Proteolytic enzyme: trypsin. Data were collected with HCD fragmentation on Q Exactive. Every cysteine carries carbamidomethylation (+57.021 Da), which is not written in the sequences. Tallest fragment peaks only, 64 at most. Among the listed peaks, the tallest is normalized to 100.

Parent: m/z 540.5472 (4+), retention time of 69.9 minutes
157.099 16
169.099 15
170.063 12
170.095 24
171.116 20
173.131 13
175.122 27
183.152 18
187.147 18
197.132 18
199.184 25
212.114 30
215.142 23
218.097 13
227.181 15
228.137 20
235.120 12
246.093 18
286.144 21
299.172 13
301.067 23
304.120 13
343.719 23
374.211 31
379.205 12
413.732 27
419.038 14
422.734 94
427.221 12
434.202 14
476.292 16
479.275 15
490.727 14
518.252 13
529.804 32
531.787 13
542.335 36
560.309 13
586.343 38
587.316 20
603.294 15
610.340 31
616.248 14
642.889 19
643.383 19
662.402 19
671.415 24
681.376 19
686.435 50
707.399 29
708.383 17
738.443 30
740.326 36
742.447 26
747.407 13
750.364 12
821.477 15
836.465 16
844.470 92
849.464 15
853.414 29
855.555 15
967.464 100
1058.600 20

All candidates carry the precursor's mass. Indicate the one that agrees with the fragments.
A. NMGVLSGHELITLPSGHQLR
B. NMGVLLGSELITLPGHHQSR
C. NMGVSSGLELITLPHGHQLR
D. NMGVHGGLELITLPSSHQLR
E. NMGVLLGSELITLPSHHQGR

NMGVSSGLELITLPHGHQLR, labeled C. For the b and y ions, the match counts are 3 for A, 2 for B, 13 for C, 2 for D and 3 for E.

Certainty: very strong
Annotation: {"y1": 175.122, "y5": 610.340, "y6": 747.407, "y6++": 374.211, "y7": 844.470, "y7++": 422.734, "y8++": 479.275, "y9": 1058.600, "y9++": 529.804, "y10++": 586.343, "y11++": 642.889, "y12++": 707.399, "b2": 246.093, "b7-NH3": 616.248, "a2": 218.097}